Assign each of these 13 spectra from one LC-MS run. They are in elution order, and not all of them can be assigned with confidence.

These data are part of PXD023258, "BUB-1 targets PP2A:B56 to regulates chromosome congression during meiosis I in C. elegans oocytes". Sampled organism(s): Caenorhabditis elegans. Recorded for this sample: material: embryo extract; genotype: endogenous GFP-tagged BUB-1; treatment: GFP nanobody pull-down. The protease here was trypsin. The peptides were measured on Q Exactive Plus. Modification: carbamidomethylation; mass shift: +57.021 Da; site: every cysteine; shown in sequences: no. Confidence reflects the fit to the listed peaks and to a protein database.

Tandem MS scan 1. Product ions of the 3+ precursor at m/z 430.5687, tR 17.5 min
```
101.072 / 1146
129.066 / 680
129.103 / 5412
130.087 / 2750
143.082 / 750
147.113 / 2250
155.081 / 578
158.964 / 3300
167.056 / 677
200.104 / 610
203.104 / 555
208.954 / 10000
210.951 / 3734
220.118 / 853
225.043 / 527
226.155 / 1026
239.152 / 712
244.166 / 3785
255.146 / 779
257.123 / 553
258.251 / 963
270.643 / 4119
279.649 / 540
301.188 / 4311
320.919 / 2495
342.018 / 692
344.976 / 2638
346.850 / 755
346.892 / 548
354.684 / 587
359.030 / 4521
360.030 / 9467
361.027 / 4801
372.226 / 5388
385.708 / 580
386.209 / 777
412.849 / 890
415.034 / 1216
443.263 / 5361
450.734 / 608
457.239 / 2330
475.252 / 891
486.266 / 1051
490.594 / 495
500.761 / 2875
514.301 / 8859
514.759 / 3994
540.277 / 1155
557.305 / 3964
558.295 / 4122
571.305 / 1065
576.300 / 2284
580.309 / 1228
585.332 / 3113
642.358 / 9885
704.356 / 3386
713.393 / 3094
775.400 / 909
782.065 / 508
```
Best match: KGSTTTAGAAAAGPK isolated at M+1
Confidence in the match: very strong
Lower-ranked matches: n/a
Fragment annotation: internal AG-CO at 101.07, internal AG at 129.07, y1-H2O at 129.10, y1-NH3 at 130.09, internal AA at 143.08, y1 at 147.11, internal GP at 155.08, internal AGA at 200.10, internal TT at 203.10, y2-H2O at 226.16, y2 at 244.17, b3-H2O at 255.15, b6-H2O(2+) at 279.65, y3 at 301.19, y4 at 372.23, y5 at 443.26, b5-H2O at 457.24, b5 at 475.25, y6 at 514.30, b13-NH3(2+) at 514.76, b6-H2O at 558.30, b6 at 576.30, y7 at 585.33, y8 at 642.36, b8 at 704.36, y9 at 713.39, b9 at 775.40

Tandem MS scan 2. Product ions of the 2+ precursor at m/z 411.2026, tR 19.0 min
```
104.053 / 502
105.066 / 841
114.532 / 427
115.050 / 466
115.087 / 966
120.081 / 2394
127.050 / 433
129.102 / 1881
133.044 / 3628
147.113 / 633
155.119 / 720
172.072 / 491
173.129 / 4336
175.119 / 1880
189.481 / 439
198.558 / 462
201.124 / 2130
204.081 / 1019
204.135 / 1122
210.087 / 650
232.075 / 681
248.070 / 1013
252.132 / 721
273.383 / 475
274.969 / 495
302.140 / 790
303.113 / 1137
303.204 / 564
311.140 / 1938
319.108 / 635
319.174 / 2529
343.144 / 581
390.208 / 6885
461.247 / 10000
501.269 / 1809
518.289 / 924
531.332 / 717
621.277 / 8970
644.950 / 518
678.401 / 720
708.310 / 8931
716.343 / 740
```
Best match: NGMQSVGK isolated at M+1
Confidence in the match: moderate
Lower-ranked matches: n/a
Fragment annotation: imm(M) at 104.05, y1-H2O at 129.10, y1 at 147.11, b2 at 172.07, y2 at 204.14, b3 at 303.11, y3 at 303.20, y5-NH3 at 501.27, y5 at 518.29

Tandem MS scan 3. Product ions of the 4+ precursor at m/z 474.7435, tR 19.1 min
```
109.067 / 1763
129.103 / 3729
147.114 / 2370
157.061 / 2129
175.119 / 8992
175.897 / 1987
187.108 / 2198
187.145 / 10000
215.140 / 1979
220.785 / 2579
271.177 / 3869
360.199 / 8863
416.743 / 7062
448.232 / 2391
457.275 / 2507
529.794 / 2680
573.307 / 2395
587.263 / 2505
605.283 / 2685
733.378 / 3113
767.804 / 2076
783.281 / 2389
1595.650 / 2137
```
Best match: RKEPIHAPESSSSEGQR isolated at M+1
Confidence in the match: strong
Lower-ranked matches: n/a
Fragment annotation: y1 at 175.12, y3 at 360.20, b7(2+) at 416.74, b9(2+) at 529.79, b10(2+) at 573.31

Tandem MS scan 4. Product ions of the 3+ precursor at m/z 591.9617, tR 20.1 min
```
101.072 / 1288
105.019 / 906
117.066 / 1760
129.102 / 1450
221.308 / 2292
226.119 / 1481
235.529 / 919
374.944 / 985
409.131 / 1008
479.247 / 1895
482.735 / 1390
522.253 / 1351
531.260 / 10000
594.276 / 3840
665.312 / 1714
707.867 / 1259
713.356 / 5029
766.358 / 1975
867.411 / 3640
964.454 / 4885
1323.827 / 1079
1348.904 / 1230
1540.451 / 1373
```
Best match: SGSQKPQPPTTAN[+0.9840]GSSTK
Confidence in the match: strong
Lower-ranked matches: n/a
Fragment annotation: imm(Q) at 101.07, a2 at 117.07, y1-H2O at 129.10, internal PQ at 226.12, y5 at 479.25, y10(2+) at 482.74, y11-H2O(2+) at 522.25, y11(2+) at 531.26, y6 at 594.28, y7 at 665.31, y14(2+) at 707.87, b7 at 713.36, y8 at 766.36, y9 at 867.41, y10 at 964.45

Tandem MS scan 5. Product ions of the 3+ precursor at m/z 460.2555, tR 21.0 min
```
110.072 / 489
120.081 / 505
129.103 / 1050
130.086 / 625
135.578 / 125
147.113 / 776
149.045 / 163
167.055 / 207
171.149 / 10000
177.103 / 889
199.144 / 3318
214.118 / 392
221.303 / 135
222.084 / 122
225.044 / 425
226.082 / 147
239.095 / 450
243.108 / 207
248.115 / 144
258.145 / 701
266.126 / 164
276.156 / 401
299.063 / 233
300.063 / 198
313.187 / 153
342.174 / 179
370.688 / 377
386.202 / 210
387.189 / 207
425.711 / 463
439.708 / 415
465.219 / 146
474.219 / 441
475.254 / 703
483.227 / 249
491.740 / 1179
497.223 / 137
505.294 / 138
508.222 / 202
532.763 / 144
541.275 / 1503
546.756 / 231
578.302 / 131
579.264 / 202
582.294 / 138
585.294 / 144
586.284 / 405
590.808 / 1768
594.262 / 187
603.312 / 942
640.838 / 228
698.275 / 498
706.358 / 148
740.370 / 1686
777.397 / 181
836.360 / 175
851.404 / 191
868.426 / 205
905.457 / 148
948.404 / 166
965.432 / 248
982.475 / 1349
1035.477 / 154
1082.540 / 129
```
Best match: VVVVNQHQAQEK
Confidence in the match: very strong
Lower-ranked matches: n/a
Fragment annotation: imm(H) at 110.07, y1-H2O at 129.10, y1-NH3 at 130.09, y1 at 147.11, a2 at 171.15, b2 at 199.14, internal VN at 214.12, internal NQ at 243.11, y2-H2O at 258.15, internal QH at 266.13, y2 at 276.16, internal VVN at 313.19, y6(2+) at 370.69, y3-H2O at 386.20, y3-NH3 at 387.19, y7-H2O(2+) at 425.71, internal QHQA at 465.22, y4 at 475.25, y8-NH3(2+) at 483.23, y8(2+) at 491.74, y9-NH3(2+) at 532.76, y9(2+) at 541.28, y10-NH3(2+) at 582.29, y5-NH3 at 586.28, y10(2+) at 590.81, y5 at 603.31, y6 at 740.37, y7-NH3 at 851.40, y7 at 868.43, y8 at 982.48

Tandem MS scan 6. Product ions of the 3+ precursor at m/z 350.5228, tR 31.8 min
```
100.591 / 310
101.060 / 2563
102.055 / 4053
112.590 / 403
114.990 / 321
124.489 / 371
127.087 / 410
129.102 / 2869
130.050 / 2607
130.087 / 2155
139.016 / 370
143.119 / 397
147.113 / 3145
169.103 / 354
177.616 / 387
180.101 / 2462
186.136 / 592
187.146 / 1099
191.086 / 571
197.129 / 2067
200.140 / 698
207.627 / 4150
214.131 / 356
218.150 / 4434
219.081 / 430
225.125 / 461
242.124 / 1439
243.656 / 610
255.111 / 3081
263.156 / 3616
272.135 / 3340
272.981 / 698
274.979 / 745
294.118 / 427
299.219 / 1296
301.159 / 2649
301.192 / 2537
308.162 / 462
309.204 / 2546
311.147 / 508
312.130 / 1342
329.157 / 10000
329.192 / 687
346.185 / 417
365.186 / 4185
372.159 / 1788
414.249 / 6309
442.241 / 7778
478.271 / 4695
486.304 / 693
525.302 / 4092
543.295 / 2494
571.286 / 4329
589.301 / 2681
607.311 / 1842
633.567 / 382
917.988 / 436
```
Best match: DRGLELM[+15.9949]AK isolated at M+1
Confidence in the match: very strong
Lower-ranked matches: n/a
Fragment annotation: imm(E) at 102.06, y1-H2O at 129.10, y1-NH3 at 130.09, y1 at 147.11, internal RG-CO at 186.14, internal M[+15.9949]A-CO at 191.09, y2-H2O at 200.14, internal RG at 214.13, y2 at 218.15, internal M[+15.9949]A at 219.08, b2-NH3 at 255.11, b2 at 272.14, a3 at 301.16, b3-H2O at 311.15, b3-NH3 at 312.13, b3 at 329.16, y3 at 365.19, a4 at 414.25, b4 at 442.24, y4 at 478.27, b5 at 571.29, y5-H2O at 589.30, y5 at 607.31

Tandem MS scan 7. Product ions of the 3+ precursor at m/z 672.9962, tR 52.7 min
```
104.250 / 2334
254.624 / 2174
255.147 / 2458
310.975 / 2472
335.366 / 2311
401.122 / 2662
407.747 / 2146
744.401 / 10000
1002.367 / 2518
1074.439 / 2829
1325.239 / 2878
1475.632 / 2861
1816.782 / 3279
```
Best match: M[+15.9949]FEHEQQQVVPSSGGALR isolated at M+1
Confidence in the match: weak
Lower-ranked matches: n/a
Fragment annotation: y8 at 744.40, b8 at 1074.44

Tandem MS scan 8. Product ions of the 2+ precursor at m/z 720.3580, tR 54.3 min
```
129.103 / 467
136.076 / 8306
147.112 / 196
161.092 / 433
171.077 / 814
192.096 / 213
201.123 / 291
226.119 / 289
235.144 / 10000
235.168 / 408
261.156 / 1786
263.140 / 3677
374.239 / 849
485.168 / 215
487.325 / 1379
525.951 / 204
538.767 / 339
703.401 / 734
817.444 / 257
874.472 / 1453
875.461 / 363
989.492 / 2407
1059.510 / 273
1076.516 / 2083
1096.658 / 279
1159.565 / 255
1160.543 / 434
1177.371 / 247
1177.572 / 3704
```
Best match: YVTSN[+0.9840]GNSELLNK
Confidence in the match: very strong
Lower-ranked matches: n/a
Fragment annotation: y1-H2O at 129.10, imm(Y) at 136.08, y1 at 147.11, internal VT at 201.12, a2 at 235.14, y2 at 261.16, b2 at 263.14, y3 at 374.24, y4 at 487.33, y10(2+) at 538.77, y6 at 703.40, y7 at 817.44, y8 at 874.47, y9 at 989.49, y10 at 1076.52, y11-H2O at 1159.57, y11-NH3 at 1160.54, y11 at 1177.57

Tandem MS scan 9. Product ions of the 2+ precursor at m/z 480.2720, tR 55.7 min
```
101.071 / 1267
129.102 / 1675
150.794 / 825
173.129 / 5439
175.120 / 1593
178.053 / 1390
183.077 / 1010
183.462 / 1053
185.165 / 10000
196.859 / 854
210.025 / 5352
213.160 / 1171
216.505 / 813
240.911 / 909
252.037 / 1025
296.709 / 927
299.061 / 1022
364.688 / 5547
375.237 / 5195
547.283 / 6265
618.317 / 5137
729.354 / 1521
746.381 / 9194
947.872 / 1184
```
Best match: VLQNESIR isolated at M+1
Confidence in the match: strong
Lower-ranked matches: n/a
Fragment annotation: imm(Q) at 101.07, y1 at 175.12, a2 at 185.17, b2 at 213.16, y6-H2O(2+) at 364.69, y3 at 375.24, y5 at 618.32, y6-NH3 at 729.35, y6 at 746.38

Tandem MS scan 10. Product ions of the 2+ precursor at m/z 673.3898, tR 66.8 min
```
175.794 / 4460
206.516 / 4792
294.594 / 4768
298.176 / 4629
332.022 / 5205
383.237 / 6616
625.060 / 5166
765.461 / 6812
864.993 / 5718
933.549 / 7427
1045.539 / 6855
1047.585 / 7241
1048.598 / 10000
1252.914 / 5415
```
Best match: TPVGGPAPPSPVLR isolated at M+1
Confidence in the match: weak
Lower-ranked matches: n/a
Fragment annotation: b3 at 298.18, y7(2+) at 383.24, y7 at 765.46, y9 at 933.55, y11 at 1047.59

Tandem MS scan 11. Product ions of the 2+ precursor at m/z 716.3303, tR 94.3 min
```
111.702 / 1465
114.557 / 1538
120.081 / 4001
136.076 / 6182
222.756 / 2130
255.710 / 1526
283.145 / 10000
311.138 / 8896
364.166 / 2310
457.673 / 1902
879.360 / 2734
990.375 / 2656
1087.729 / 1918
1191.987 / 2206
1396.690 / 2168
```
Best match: FYLQWAEECGK isolated at M+1
Confidence in the match: moderate
Lower-ranked matches: n/a
Fragment annotation: imm(F) at 120.08, imm(Y) at 136.08, a2 at 283.15, b2 at 311.14, y3 at 364.17, y7 at 879.36

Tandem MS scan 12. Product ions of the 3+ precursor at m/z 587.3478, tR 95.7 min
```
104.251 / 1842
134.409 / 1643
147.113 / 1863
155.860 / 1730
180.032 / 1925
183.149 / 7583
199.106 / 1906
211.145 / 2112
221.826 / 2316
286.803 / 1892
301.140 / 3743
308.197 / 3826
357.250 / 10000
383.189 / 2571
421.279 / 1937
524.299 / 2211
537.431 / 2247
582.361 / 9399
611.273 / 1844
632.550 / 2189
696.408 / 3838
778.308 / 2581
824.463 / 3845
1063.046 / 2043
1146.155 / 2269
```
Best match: LPPIPTTTLQNPQPLK isolated at M+2
Confidence in the match: very strong
Lower-ranked matches: n/a
Fragment annotation: y1 at 147.11, a2 at 183.15, internal PT at 199.11, b2 at 211.15, b3 at 308.20, y3 at 357.25, b4 at 421.28, y5 at 582.36, y6 at 696.41, y7 at 824.46

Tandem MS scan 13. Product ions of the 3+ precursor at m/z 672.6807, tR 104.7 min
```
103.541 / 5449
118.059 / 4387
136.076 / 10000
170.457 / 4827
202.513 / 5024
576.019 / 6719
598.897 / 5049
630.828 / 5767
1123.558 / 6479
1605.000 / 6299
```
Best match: YAQLTGASVGDYSLNVDIK isolated at M+2
Confidence in the match: weak
Lower-ranked matches: n/a
Fragment annotation: imm(Y) at 136.08, y10 at 1123.56